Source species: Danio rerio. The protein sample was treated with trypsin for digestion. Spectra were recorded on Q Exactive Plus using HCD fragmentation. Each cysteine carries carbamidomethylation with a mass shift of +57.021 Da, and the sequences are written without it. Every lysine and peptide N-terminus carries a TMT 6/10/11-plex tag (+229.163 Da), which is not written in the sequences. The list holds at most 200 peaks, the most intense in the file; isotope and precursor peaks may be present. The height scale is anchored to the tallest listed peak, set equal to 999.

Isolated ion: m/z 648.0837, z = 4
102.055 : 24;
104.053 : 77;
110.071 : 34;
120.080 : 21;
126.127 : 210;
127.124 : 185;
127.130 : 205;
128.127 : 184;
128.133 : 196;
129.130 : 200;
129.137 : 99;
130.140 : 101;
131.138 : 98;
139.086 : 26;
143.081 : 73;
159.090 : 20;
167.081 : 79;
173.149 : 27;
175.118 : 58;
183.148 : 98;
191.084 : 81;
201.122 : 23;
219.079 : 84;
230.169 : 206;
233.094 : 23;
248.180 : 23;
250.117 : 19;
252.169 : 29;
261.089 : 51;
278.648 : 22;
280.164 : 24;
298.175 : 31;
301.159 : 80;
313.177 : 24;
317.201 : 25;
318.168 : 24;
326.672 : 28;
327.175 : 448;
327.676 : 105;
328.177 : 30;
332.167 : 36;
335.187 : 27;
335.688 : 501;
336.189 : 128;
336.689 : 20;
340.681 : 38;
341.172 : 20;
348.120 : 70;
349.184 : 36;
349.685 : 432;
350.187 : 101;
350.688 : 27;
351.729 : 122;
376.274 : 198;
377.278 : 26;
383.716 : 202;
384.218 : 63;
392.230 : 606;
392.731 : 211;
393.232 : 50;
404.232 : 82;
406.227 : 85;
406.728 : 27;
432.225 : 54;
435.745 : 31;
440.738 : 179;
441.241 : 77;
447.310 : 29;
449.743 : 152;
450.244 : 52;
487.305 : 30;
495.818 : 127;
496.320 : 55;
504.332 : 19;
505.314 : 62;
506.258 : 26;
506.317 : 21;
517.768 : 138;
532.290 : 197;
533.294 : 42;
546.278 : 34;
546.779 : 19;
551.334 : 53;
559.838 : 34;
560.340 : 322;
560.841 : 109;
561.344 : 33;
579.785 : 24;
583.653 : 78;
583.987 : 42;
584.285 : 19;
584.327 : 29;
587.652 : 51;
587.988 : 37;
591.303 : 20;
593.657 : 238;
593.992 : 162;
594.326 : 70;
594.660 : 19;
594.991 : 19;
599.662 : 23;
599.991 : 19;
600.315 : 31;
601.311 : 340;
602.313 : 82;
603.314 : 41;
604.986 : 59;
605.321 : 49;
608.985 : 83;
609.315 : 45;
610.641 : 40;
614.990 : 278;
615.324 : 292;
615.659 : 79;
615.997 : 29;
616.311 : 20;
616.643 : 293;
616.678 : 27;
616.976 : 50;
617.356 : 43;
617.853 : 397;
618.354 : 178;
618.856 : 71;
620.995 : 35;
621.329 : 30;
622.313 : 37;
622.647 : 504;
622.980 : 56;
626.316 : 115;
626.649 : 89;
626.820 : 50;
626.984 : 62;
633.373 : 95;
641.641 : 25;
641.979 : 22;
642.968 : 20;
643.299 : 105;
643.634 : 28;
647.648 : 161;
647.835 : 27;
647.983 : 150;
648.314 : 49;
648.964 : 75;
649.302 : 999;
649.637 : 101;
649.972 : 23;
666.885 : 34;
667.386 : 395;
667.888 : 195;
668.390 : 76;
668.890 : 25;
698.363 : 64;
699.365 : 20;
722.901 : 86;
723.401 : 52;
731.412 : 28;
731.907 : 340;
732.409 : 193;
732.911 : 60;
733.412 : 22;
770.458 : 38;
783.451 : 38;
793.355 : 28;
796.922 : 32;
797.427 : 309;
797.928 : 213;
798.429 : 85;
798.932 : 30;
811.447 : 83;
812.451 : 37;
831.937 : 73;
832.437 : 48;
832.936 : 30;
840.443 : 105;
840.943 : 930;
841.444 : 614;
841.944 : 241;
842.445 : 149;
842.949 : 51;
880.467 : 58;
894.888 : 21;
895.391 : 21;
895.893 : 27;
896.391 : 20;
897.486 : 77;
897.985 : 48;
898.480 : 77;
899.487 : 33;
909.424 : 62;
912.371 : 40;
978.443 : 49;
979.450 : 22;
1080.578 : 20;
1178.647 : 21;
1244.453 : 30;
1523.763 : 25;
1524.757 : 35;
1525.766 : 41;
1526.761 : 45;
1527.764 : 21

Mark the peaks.
376.274 = y1 +K; 505.314 = y2 +E; 633.373 = y3 +Q; 495.818 = y4++ +K; 560.340 = y5++ +E; 617.853 = y6++ +D; 667.386 = y7++ +V; 731.907 = y8++ +E; 797.427 = y9++ +M; 840.943 = y10++ +S; 897.486 = y11++ +I; 317.201 = b1 +S; 404.232 = b2 +S; 532.290 = b3 +Q; 909.424 = b6 +S[+79.9663]PI; 487.305 = y2-H2O; 551.334 = y5-H2O++; 722.901 = y8-H2O++; 831.937 = y10-H2O++; 601.311 = b4-H3PO4; 698.363 = b5-H3PO4; 811.447 = b6-H3PO4; 898.480 = b7-H3PO4; 978.443 = b7-H2O; 280.164 = PIS-H2O internal; 298.175 = PIS internal; 348.120 = SME internal; 102.055 = immonium E; 104.053 = immonium M; 230.169 = whole tag; 126.127 = reporter; 127.124 = reporter; 127.130 = reporter; 128.127 = reporter; 128.133 = reporter; 129.130 = reporter; 129.137 = reporter; 130.140 = reporter; 131.138 = reporter; 377.278 = y1 isotope; 496.320 = y4++ isotope; 506.317 = y2 isotope; 533.294 = b3 isotope; 560.841 = y5++ isotope; 561.344 = y5++ 2nd isotope; 602.313 = b4-H3PO4 isotope; 603.314 = b4-H3PO4 2nd isotope; 618.354 = y6++ isotope; 618.856 = y6++ 2nd isotope; 667.888 = y7++ isotope; 668.390 = y7++ 2nd isotope; 668.890 = y7++ 3rd isotope; 699.365 = b5-H3PO4 isotope; 723.401 = y8-H2O++ isotope; 732.409 = y8++ isotope; 732.911 = y8++ 2nd isotope; 733.412 = y8++ 3rd isotope; 797.928 = y9++ isotope; 798.429 = y9++ 2nd isotope; 798.932 = y9++ 3rd isotope; 812.451 = b6-H3PO4 isotope; 832.437 = y10-H2O++ isotope; 832.936 = y10-H2O++ 2nd isotope; 841.444 = y10++ isotope; 841.944 = y10++ 2nd isotope; 842.445 = y10++ 3rd isotope; 897.985 = y11++ isotope; 899.487 = b7-H3PO4 isotope; 979.450 = b7-H2O isotope

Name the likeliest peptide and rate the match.
SSQS[+79.9663]PISMEVDEKQEK, very strong

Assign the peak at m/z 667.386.
m/z 667.386 represents y7++, namely the last 7 residues (VDEKQEK), charge 2+.

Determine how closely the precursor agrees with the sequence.
Using the theoretical m/z of 648.0826, one obtains an error of +1.7 ppm.

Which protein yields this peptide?
M-phase phosphoprotein 8 (mphosph8, B0S768), residues 456 to 471.

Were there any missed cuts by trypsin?
1, located after K13.